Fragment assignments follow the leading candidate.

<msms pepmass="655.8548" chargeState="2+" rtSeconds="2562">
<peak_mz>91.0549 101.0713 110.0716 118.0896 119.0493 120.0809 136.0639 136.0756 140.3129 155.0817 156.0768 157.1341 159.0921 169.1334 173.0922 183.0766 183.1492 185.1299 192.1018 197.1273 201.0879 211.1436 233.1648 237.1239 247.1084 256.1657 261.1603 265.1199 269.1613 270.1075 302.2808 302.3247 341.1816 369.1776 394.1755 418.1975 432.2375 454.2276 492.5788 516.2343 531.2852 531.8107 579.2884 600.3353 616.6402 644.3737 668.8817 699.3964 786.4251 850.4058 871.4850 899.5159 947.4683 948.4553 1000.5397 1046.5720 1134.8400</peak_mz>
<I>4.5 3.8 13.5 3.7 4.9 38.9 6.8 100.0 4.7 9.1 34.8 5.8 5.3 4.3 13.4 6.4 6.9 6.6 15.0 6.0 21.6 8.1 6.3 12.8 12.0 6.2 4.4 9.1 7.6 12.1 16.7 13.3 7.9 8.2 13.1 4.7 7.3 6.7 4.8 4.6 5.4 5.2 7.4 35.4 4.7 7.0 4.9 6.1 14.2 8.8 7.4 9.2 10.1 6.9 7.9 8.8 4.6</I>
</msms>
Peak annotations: {"y4": 432.24, "y6": 600.34, "y7": 699.40, "y8": 786.43, "y9": 899.52, "y10": 1046.57, "b2": 265.12, "b2-H2O": 247.11, "b3-H2O": 394.18, "a2": 237.12, "internal-VP-CO": 169.13, "internal-VP": 197.13, "internal-PALGD": 454.23, "imm(F)": 120.08, "imm(Y)": 136.08}
ID: YTFISVPALGDK, 99%
Modifications: none
Precursor error: +2.5 ppm
Bonds covered: 6 of 11
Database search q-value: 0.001
Observed mass: 1309.695 Da
Order taken from the database: Y1-T2, P7-A8, L9-K12

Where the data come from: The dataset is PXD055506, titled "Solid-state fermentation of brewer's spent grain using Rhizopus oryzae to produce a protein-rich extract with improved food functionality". The study covers Hordeum vulgare and Rhizopus arrhizus. Proteins extracted in iST PreOmics Lyse buffer with focused ultrasonication, digested with the iST PreOmics kit; LC-MS/MS on a Q Exactive HF. Sample conditions: treatment: solid-state fermentation with Rhizopus oryzae; material: brewer's spent grain. Digestion: trypsin. Precursors were fragmented using HCD; instrument: Q Exactive HF.